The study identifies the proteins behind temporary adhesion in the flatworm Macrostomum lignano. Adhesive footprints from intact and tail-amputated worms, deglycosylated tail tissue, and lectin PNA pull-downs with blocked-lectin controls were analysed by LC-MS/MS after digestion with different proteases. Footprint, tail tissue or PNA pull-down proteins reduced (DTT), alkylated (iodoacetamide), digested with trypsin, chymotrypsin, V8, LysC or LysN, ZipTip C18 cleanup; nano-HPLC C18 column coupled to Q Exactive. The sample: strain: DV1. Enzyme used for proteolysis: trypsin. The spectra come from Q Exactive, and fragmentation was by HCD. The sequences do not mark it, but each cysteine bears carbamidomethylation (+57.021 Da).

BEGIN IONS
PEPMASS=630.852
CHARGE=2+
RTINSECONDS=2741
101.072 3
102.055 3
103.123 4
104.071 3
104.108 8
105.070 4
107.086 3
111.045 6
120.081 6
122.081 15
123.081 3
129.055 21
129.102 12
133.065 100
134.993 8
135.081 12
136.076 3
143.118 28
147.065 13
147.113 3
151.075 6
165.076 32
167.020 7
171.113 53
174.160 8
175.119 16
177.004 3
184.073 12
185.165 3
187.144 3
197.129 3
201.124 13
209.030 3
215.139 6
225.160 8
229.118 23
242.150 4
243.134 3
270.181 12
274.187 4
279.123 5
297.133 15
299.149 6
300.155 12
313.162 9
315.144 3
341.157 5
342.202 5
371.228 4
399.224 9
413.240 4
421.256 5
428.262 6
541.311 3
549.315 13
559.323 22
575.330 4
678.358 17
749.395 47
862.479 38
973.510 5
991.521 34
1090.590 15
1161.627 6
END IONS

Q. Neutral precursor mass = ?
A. 1259.689 Da. Working: subtract the proton mass 1.00728 from the m/z, then multiply by 2.

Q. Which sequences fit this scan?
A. VAVEIAEQFVR
Confidence in the match: very strong, 99%
Alternative assignments: nothing close

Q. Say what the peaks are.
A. 171.11 b2, 749.40 y6, 862.48 y7, 991.52 y8, 143.12 a2, 678.36 y5, 175.12 y1, 1090.59 y9, 549.32 y4, 300.16 int AVE, 270.18 b3, 399.22 b4, 1161.63 y10, 120.08 Imm-F, 973.51 y8-H2O, 421.26 y3, 342.20 int VEI, 371.23 a4, 413.24 int AVEI, 274.19 y2, 101.07 Imm-Q, 102.06 Imm-E